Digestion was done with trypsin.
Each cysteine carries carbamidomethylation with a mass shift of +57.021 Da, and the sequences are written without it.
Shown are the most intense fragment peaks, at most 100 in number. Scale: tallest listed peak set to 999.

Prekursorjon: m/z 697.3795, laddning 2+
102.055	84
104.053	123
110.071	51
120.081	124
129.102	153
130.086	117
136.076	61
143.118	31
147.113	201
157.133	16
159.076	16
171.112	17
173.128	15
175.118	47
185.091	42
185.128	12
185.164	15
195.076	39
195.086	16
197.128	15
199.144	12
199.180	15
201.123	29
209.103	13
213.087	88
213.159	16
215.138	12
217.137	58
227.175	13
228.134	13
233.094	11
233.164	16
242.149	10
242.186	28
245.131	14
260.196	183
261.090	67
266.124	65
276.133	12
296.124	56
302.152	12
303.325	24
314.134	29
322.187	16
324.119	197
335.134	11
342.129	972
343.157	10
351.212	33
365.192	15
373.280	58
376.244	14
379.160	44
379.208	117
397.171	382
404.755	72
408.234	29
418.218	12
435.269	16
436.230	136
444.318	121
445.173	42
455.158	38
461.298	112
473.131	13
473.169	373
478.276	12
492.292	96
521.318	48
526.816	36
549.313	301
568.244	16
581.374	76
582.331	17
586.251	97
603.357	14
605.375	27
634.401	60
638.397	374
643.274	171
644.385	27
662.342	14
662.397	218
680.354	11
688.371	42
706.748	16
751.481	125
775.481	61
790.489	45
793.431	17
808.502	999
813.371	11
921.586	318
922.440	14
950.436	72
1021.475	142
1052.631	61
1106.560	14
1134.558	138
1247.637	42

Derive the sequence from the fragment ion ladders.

The precursor ion (m/z 697.3795, charge 2+) has a neutral mass of 1392.744 Da.

y ions in order from the C-terminus, measured from water plus a proton (19.018):
y1 147.113: +128.095 = K
y2 260.196: +113.083 = L/I
y3 373.280: +113.084 = L/I
y4 444.318: +71.038 = A
y5 581.374: +137.056 = H
y6 638.397: +57.023 = G
y7 751.481: +113.084 = L/I
y8 808.502: +57.021 = G
y9 921.586: +113.084 = L/I
y10 1052.631: +131.045 = M
End of the y ladder to MH+: 341.12 = a gap, left open

Stepping through the b ions from the N-terminus, beginning from a proton (1.007):
b2 213.087: +212.080 = a gap that may be D + P (this step gives no order)
b3 342.129: +129.042 = E
b4 473.169: +131.040 = M
b5 586.251: +113.082 = L/I
b6 643.274: +57.023 = G
b? 950.436: +307.162 = a gap, left open
b? 1021.475: +71.039 = A
b? 1134.558: +113.083 = L/I
b? 1247.637: +113.079 = L/I
Whole peptide (MH+, less water) minus the last b ion: 128.10 = K

These steps get as far as [212.080 Da]EMLGLGHALLK, leaving the gaps open. Any L could be I.

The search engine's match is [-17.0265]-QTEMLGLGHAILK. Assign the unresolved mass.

212.080: [-17.0265]-QT, 212.080 by calculation
Whole peptide: calculated 1392.744 Da, measured 1392.744.

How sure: firm, 99%
Fragment assignments:
147.113: y1+
260.196: y2+
373.280: y3+
444.318: y4+
581.374: y5+
638.397: y6+
751.481: y7+
376.244: y7++
808.502: y8+
404.755: y8++
921.586: y9+
461.298: y9++
1052.631: y10+
526.816: y10++
213.087: b2+
342.129: b3+
473.169: b4+
586.251: b5+
643.274: b6+
950.436: b9+
1021.475: b10+
1134.558: b11+
1247.637: b12+
129.102: y1-H2O+
130.086: y1-NH3+
242.186: y2-H2O+
582.331: y11-H2O++
195.076: b2-H2O+
324.119: b3-H2O+
455.158: b4-H2O+
568.244: b5-H2O+
185.091: a2+
314.134: a3+
445.173: a4+
922.440: a9+
1106.560: a11+
688.371: precursor-H2O++
143.118: internal-LG-CO
157.133: internal-AI-CO
171.112: internal-LG
185.128: internal-AI
195.086: internal-GH
199.180: internal-IL-CO
209.103: internal-HA
217.137: internal-ML-CO
227.175: internal-IL
228.134: internal-GLG
233.094: internal-EM-CO
245.131: internal-ML
261.090: internal-EM
266.124: internal-GHA
302.152: internal-MLG
322.187: internal-HAI
365.192: internal-GLGH
379.208: internal-LGHA
435.269: internal-HAIL
102.055: imm(E)
104.053: imm(M)
110.071: imm(H)